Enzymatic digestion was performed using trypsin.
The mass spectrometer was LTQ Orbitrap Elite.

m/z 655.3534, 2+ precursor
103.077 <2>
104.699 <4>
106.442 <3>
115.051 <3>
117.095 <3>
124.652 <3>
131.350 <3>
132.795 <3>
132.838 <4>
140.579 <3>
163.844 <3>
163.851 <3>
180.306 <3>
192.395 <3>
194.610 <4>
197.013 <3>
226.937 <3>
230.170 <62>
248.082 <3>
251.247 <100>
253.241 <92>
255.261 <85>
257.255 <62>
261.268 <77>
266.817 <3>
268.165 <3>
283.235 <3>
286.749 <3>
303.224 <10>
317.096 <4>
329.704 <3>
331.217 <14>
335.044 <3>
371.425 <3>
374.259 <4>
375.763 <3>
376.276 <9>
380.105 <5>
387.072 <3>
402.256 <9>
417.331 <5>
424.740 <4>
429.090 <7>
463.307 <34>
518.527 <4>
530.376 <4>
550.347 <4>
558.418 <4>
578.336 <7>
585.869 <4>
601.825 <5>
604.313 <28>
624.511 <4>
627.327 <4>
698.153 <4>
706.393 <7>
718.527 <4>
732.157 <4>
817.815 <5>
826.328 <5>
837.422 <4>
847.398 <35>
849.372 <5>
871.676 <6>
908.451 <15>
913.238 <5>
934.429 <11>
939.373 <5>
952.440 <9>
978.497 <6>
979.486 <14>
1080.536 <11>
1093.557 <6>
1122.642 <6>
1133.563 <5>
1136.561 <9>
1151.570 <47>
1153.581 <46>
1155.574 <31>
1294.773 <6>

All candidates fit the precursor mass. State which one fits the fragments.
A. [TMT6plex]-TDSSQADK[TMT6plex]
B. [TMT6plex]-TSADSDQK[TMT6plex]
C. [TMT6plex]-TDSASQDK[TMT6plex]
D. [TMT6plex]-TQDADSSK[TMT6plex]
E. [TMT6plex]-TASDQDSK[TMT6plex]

Option E: [TMT6plex]-TASDQDSK[TMT6plex].

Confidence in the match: 98%
Ion assignments: {"230.170": "whole tag", "303.224": "a1+", "331.217": "b1+", "374.259": "a2+", "376.276": "y1+", "402.256": "b2+", "463.307": "y2+", "578.336": "y3+", "604.313": "b4+", "706.393": "y4+", "847.398": "b6+", "908.451": "y6+", "934.429": "b7+", "979.486": "y7+"}